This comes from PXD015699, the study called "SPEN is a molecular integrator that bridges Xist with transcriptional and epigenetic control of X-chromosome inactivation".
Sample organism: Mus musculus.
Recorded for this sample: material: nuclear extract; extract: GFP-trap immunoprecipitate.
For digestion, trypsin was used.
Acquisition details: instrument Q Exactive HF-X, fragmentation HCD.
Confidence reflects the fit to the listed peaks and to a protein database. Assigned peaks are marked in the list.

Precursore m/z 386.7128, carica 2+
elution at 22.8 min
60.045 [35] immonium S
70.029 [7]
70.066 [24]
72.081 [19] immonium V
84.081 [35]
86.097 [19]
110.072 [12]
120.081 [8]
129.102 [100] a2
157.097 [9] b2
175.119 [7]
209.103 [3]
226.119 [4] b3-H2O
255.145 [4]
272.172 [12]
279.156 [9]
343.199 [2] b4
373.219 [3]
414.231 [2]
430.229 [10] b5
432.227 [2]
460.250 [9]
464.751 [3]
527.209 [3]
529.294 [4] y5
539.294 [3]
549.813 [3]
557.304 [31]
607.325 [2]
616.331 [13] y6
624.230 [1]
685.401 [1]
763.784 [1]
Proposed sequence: GVSVSSAR[Label:13C(6)15N(4)]
Posterior probability: 0.75
Other contenders: none found
Neutral mass: 771.411 Da